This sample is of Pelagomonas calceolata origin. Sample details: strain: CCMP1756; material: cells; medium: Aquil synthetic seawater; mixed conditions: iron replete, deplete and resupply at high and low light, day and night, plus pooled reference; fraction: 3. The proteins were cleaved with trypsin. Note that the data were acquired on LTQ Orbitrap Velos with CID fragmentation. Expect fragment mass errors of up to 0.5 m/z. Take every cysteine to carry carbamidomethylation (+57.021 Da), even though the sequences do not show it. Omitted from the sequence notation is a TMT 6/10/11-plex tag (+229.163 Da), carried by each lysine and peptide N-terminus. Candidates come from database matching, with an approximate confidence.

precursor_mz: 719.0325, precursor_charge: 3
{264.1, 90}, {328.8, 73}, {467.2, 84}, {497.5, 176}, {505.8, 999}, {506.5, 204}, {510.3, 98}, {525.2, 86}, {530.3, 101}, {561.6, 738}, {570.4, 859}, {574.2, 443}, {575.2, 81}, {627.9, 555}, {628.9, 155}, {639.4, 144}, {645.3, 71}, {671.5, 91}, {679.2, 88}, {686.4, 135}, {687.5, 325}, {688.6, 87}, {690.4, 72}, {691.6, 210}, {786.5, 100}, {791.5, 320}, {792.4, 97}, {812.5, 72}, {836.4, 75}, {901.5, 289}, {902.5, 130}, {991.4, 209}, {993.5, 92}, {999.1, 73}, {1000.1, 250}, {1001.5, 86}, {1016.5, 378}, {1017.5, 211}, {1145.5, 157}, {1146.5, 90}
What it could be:
* SAADIVDDEPQEEPVRR: near certain
Elemental formula: C87[13C]4H148N25[15N]O34
Calculated mass: 2154.0756 Da
Precursor error: +0.0 ppm
Matched intensity: 67%
Bond coverage: 9 of 16
From protein: WW domain-containing protein (PECAL_6P18170, A0A8J2X4E7)
Protein's organism: Pelagomonas calceolata
Neutral mass: 2154.076 Da
Order not shown by the fragments: S1-D4, P10-E12, P14-R16
Annotation:
y4++	264.1
y5++	328.8
y8++	505.8
y4-NH3	510.3
y9++	570.4
b4	574.2
b4 isotope	575.2
y10++	627.9
y5-NH3	639.4
b5	687.5
b5 isotope	688.6
b6	786.5
y13++	791.5
b7	901.5
b7 isotope	902.5
b16++	991.4
y8-NH3	993.5
b8	1016.5
b8 isotope	1017.5
b9	1145.5
b9 isotope	1146.5